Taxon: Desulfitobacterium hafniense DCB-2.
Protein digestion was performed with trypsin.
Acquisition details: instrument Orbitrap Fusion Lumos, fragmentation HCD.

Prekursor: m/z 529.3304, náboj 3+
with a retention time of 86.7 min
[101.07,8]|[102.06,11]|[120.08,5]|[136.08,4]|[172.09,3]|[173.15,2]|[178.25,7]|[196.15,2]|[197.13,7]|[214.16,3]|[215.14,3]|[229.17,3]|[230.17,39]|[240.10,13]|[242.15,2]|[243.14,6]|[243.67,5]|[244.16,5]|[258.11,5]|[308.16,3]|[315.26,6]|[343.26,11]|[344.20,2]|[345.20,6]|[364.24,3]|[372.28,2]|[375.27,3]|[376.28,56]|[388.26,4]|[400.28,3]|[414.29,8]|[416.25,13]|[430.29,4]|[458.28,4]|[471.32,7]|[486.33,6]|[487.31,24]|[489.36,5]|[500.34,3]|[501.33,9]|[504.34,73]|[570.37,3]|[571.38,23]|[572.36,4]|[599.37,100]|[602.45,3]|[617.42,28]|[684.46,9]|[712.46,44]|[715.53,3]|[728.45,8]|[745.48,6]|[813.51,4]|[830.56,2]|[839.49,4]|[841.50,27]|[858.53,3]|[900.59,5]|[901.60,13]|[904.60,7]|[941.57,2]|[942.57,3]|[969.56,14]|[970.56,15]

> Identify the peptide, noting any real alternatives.
[TMT6plex]-LAGGALEQIQK[TMT6plex] (confident)

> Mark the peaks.
376.28 -> y1; 504.34 -> y2; 617.42 -> y3; 745.48 -> y4; 343.26 -> b1; 414.29 -> b2; 471.32 -> b3; 599.37 -> b5; 712.46 -> b6; 841.50 -> b7; 969.56 -> b8; 486.33 -> y2-H2O; 487.31 -> y2-NH3; 244.16 -> y2-NH3++; 728.45 -> y4-NH3; 315.26 -> a1; 571.38 -> a5; 684.46 -> a6; 813.51 -> a7; 941.57 -> a8; 214.16 -> internal QI-CO; 215.14 -> internal LE-CO; 240.10 -> internal EQ-H2O; 242.15 -> internal QI; 243.14 -> internal LE; 258.11 -> internal EQ; 101.07 -> imm Q; 102.06 -> imm E; 230.17 -> whole tag; 942.57 -> a8 M+1; 970.56 -> b8 M+1